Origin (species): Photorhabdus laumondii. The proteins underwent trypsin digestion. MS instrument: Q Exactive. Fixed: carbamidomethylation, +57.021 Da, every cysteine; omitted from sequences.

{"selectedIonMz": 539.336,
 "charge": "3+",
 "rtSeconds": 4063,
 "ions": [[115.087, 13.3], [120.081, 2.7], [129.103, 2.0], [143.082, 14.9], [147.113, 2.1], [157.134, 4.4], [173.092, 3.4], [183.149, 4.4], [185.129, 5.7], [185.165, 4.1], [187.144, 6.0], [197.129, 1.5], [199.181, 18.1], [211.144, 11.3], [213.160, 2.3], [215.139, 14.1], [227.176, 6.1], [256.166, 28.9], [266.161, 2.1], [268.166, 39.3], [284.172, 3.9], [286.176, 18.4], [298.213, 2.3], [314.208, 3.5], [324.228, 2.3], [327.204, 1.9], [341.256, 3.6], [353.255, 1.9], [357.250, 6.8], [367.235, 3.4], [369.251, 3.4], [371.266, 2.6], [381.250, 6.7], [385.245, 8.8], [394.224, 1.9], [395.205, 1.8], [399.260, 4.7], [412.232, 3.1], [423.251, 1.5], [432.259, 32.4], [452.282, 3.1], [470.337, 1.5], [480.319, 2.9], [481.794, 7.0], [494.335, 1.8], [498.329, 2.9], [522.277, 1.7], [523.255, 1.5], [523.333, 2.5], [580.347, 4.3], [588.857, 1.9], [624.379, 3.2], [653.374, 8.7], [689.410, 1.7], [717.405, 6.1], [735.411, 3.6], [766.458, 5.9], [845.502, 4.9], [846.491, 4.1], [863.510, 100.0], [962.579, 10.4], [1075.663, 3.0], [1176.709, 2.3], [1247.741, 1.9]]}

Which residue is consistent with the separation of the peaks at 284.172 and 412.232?
Taking the difference yields 128.060, in agreement with glutamine (Q), residue mass 128.059.

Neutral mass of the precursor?
From (m/z − 1.00728) × 3 we get 1614.986 Da.

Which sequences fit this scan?
AALIATLVPLLQQHK
Chance of being right: 99%
Could also be: none close

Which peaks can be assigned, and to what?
{"115.09": "a2", "129.10": "y1-H2O", "143.08": "b2", "147.11": "y1", "157.13": "int AL-CO", "173.09": "int AT", "183.15": "int PL-CO", "185.13": "int AL", "185.17": "int LV-CO", "187.14": "int TL-CO", "197.13": "int VP", "199.18": "int LI-CO", "211.14": "int PL", "213.16": "int LV", "215.14": "int TL", "227.18": "int LI", "256.17": "b3", "266.16": "y2-H2O", "268.17": "int IAT-H2O", "284.17": "y2", "286.18": "int IAT", "298.21": "int ALI", "314.21": "int TLV", "324.23": "int PLL", "341.26": "a4", "369.25": "b4", "385.25": "int ATLV", "394.22": "y3-H2O", "395.21": "y3-NH3", "399.26": "int LIAT", "412.23": "y3", "432.26": "y7²⁺", "452.28": "int PLLQ", "481.79": "y8²⁺", "522.28": "y4-H2O", "580.35": "y10-NH3²⁺", "588.86": "y10²⁺", "624.38": "y11²⁺", "653.37": "y5", "717.41": "int PLLQQH", "766.46": "y6", "846.49": "y7-NH3", "863.51": "y7", "962.58": "y8", "1075.66": "y9", "1176.71": "y10", "1247.74": "y11"}

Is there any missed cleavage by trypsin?
None were missed.